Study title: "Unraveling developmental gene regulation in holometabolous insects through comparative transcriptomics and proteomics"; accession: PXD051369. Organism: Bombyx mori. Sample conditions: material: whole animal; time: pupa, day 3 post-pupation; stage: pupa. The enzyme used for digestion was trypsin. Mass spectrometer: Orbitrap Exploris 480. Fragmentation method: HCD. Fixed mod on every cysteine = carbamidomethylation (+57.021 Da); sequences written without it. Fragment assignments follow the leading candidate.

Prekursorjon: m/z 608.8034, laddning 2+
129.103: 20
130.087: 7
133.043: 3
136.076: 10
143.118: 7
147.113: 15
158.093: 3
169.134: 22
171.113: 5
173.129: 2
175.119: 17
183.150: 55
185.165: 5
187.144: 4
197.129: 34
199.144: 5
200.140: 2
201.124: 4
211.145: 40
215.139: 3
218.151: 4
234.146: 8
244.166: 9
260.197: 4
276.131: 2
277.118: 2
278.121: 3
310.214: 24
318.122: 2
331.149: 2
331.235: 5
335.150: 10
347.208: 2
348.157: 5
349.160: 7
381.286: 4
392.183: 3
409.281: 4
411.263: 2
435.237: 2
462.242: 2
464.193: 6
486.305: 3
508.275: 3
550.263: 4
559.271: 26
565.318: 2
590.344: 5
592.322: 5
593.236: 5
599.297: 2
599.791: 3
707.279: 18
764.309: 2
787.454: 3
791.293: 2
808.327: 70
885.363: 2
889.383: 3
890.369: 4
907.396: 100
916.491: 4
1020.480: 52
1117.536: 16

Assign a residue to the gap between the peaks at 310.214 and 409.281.
They sit 99.067 apart, and that matches valine (V) (residue mass 99.068).

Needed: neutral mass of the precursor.
Using (m/z − 1.00728) × 2, the mass is 1215.592 Da.

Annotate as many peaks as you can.
175.119 (y1 +R); 335.150 (y2 +C); 464.193 (y3 +E); 593.236 (y4 +E); 707.279 (y5 +N); 808.327 (y6 +T); 907.396 (y7 +V); 1020.480 (y8 +I); 1117.536 (y9 +P); 559.271 (y9(2+)); 197.129 (b2 +VP); 310.214 (b3 +I); 409.281 (b4 +V); 158.093 (y1-NH3); 318.122 (y2-NH3); 791.293 (y6-NH3); 889.383 (y7-H2O); 890.369 (y7-NH3); 550.263 (y9-H2O(2+)); 169.134 (a2); 381.286 (a4); 173.129 (int. VT-CO); 183.150 (int. PI-CO); 201.124 (int. VT); 211.145 (int. PI); 411.263 (int. PIVT); 133.043 (Imm-C(cam))

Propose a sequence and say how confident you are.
{"VPIVTNEECR": "confident, 99%"}

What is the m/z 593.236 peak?
The peak at m/z 593.236 is y4: the last 4 residues (EECR), charge 1+.

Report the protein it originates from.
37-kDa protease (100188968, B3Y578), residues 236 to 245.

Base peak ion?
Ion y7 is the peak at m/z 907.396: the last 7 residues (VTNEECR), charge 1+.

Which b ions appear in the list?
b2, b3 and b4.